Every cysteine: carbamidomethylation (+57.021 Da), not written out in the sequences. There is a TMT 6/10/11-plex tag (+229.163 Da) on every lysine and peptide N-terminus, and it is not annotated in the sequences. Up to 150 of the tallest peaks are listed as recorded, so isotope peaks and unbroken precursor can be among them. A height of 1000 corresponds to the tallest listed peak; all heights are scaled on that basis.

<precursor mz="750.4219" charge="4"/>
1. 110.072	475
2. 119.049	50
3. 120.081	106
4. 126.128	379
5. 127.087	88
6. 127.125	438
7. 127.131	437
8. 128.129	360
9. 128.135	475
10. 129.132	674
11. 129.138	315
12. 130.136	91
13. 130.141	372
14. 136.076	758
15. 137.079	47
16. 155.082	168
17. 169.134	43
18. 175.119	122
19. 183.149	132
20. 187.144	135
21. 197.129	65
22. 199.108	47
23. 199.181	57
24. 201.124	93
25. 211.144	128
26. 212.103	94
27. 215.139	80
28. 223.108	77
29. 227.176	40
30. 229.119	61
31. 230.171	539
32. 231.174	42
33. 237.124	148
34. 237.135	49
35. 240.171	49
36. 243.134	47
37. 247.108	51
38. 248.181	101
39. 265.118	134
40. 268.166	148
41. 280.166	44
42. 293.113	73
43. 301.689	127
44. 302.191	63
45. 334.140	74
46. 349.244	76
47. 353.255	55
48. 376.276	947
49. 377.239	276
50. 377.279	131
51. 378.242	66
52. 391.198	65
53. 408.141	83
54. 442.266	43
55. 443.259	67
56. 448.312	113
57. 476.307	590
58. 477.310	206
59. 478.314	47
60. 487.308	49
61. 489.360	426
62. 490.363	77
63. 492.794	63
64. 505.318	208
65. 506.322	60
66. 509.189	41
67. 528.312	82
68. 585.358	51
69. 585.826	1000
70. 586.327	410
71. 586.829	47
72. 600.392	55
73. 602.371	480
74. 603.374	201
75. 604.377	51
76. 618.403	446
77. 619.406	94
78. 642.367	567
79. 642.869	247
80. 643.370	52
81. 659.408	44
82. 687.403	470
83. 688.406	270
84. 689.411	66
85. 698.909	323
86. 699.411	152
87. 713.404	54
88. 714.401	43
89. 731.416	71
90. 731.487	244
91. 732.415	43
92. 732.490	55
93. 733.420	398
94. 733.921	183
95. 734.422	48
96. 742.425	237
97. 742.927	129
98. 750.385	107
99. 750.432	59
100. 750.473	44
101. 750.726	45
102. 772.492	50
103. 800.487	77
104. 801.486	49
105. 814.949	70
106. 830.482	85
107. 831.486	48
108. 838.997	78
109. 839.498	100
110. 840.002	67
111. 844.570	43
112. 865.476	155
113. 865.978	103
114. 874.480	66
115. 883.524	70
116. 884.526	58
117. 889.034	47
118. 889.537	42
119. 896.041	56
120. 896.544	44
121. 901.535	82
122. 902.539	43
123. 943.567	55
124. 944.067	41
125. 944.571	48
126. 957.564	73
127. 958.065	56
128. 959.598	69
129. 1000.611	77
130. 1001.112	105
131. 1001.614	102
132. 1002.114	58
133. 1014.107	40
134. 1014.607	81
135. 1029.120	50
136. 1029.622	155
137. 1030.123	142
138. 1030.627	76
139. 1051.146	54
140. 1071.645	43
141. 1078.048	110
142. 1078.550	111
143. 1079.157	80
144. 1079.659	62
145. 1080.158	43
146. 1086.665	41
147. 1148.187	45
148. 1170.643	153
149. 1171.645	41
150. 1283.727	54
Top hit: RAQVNSVADLLSYTYEDLLEIK
Certainty: near certain, 99%
Elemental formula: C129[13C]8H222N30[15N]2O42; Monoisotopic mass: 2997.6428 Da; Error: +5.2 ppm; Matched intensity: 60%; Protein: DNA-directed RNA polymerase subunit alpha (rpoA, Q31L30); Residues: 261-282; Measured neutral mass: 2997.658 Da; Stretches of unproven order: R1-S6, Y13-T14, Y15-E16
Fragment assignments: 126.128 is tag reporter, 127.125 is tag reporter, 127.131 is tag reporter, 128.129 is tag reporter, 128.135 is tag reporter, 129.132 is tag reporter, 129.138 is tag reporter, 130.136 is tag reporter, 130.141 is tag reporter, 136.076 is Imm-Y, 137.079 is Imm-Y+i, 199.181 is internal LL-CO, 201.124 is internal LS, 215.139 is internal LE-CO, 227.176 is internal LL, 229.119 is internal DL, 230.171 is cleaved tag, 231.174 is cleaved tag+i, 237.124 is internal YT-CO, 243.134 is internal LE, 247.108 is internal YT-H2O, 265.118 is internal YT, 293.113 is internal YE, 376.276 is y1, 377.279 is y1+i, 408.141 is internal YED, 443.259 is b6^2, 489.360 is y2, 490.363 is y2+i, 492.794 is b7^2, 509.189 is internal TYED, 528.312 is b8^2, 585.826 is b9^2, 586.327 is b9^2+i, 586.829 is b9^2+2i, 600.392 is y3-H2O, 618.403 is y3, 619.406 is y3+i, 642.367 is b10^2, 642.869 is b10^2+i, 643.370 is b10^2+2i, 698.909 is b11^2, 699.411 is b11^2+i, 731.487 is y4, 732.490 is y4+i, 733.420 is b12-H2O^2, 733.921 is b12-H2O^2+i, 734.422 is b12-H2O^2+2i, 742.425 is b12^2, 742.927 is b12^2+i, 814.949 is b13-H2O^2, 844.570 is y5, 865.476 is b14-H2O^2, 865.978 is b14-H2O^2+i, 874.480 is b14^2, 959.598 is y6, 1078.048 is b17^2, 1078.550 is b17^2+i, 1170.643 is b9, 1171.645 is b9+i, 1283.727 is b10

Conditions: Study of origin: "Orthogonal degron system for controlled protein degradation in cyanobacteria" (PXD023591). This sample is of Synechococcus elongatus PCC 7942 = FACHB-805 origin. Conditions of this sample: strain: PCC 7942; method: TMT labelling, nanoLC-MS/MS Q Exactive HF-X, HCD DDA; mixed conditions: uninduced, 2 h induced, 4 h induced degron system (3 replicates each). Digestion enzyme: trypsin.